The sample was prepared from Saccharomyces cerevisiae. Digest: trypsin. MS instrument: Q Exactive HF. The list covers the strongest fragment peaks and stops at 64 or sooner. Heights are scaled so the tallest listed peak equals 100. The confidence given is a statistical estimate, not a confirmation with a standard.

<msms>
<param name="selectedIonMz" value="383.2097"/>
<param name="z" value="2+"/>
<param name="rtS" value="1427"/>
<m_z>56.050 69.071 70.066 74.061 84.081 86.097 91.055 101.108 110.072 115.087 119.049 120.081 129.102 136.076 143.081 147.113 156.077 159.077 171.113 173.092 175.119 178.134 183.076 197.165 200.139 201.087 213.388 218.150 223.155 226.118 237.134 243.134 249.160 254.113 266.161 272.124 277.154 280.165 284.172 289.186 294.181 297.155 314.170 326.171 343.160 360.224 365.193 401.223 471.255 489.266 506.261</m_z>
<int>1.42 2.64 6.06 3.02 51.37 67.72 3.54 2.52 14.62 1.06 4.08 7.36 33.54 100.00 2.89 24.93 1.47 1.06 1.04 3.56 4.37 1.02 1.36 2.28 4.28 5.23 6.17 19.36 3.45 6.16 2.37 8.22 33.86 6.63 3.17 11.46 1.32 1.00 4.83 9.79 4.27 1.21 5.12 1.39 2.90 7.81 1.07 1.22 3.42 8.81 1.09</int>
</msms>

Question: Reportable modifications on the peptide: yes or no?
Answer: No, none.

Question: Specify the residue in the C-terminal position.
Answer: Lysine [K].

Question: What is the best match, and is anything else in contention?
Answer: YIEAAAK
Est. probability: 99%

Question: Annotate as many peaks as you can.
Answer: 136.076 -> imm Y; 86.097 -> imm L/I; 84.081 -> imm K-NH3; 249.160 -> a2; 129.102 -> y1-H2O; 147.113 -> y1; 218.150 -> y2; 272.124 -> internal EAA; 289.186 -> y3; 489.266 -> y5; 243.134 -> internal IE; 360.224 -> y4; 254.113 -> internal EAA-H2O; 201.087 -> internal EA; 314.170 -> internal IEA; 200.139 -> y2-H2O; 173.092 -> internal EA-CO; 471.255 -> y5-H2O; 343.160 -> internal EAAA; 143.081 -> internal AA; 101.108 -> imm K; 183.076 -> internal EA-H2O; 277.154 -> b2; 115.087 -> internal AA-CO

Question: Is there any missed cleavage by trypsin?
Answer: There are none.

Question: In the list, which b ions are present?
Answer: b2.

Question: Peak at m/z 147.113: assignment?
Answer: The signal at m/z 147.113 is annotated y1: the last residue (K), charge 1+.